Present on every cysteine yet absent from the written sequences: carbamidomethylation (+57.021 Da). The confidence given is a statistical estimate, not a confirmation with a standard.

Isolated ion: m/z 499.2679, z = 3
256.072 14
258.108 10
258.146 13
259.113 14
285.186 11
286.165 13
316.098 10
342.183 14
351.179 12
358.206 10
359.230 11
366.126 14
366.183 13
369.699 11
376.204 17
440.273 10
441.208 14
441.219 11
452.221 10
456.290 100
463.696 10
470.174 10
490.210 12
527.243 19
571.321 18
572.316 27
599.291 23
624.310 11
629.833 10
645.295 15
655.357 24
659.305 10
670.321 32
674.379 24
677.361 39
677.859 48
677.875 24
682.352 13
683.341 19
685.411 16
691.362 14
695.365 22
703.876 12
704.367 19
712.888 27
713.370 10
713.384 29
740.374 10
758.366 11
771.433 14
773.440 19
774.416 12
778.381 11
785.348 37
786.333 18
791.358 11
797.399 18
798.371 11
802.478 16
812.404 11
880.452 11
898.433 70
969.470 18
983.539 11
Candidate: AATNRPNSIDPALR
Confidence in the match: 85%
Modified residues: none
Theoretical neutral mass: 1494.7903 Da
Explained intensity: 30%
Bond coverage: 6 of 13
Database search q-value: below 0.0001
Protein's organism: Homo sapiens
Specificity: one end was not made by the enzyme
Fragment annotation:
mz,ion
456.290,y4
677.859,y12(2+) 13C
677.361,y12(2+)
713.384,y13(2+) 13C
712.888,y13(2+)
704.367,y13-NH3(2+)
527.243,internal PNSID
571.321,y5
771.433,y7
286.165,y5(2+)
703.876,y13-H2O(2+)
812.404,b8

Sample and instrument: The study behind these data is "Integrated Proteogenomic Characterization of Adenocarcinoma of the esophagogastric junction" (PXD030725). Organism: Homo sapiens. Experimental condition: material: esophagogastric junction tissue. The digest was prepared with trypsin. Mass spectrometer: autoflex.